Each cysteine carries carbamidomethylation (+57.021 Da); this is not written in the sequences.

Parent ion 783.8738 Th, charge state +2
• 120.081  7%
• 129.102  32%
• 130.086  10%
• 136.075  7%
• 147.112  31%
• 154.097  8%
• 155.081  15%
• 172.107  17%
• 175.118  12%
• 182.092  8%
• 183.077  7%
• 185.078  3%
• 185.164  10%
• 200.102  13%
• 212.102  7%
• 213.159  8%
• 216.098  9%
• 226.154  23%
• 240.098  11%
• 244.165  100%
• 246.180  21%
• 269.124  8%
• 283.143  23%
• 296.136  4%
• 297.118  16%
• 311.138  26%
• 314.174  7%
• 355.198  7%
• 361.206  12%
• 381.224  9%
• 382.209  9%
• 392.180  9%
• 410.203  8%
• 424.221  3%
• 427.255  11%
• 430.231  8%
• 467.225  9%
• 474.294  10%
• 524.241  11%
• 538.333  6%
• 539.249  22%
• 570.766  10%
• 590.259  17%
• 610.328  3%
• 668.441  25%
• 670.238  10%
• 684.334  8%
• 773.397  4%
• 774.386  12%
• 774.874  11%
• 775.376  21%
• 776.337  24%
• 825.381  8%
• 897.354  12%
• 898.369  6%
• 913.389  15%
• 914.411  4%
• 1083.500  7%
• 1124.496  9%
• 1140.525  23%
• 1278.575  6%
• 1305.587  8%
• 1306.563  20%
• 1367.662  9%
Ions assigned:
* 147.112 = y1
* 244.165 = y2
* 430.231 = y4
* 590.259 = y5
* 776.337 = y6
* 913.389 = y7
* 1083.500 = y9
* 1140.525 = y10
* 570.766 = y10^2+
* 1367.662 = y13
* 684.334 = y13^2+
* 200.102 = b2
* 129.102 = y1-H2O
* 130.086 = y1-NH3
* 226.154 = y2-H2O
* 355.198 = y3-H2O
* 182.092 = b2-H2O
* 183.077 = b2-NH3
* 240.098 = b3-NH3
* 296.136 = b4-H2O
* 297.118 = b4-NH3
* 410.203 = b5-NH3
* 467.225 = b6-NH3
* 524.241 = b7-NH3
* 773.397 = b9-H2O
* 774.386 = b9-NH3
* 1305.587 = b13-H2O
* 1306.563 = b13-NH3
* 172.107 = a2
* 774.874 = precursor-H2O^2+
Ranking:
  QAGGLGGLHWCGEPK 99%
PTMs: only the fixed ones
Calculated monoisotopic mass: 1565.7409 Da
Mass error: -5.0 ppm
Bond coverage: 9 of 14
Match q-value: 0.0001
Precursor neutral mass: 1565.733 Da

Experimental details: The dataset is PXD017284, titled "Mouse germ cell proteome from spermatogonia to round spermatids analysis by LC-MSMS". Taxon: Mus musculus. Recorded for this sample: material: male germ cells; fraction: fraction 3. For digestion, trypsin was used. Spectra were recorded on Q Exactive HF using HCD fragmentation.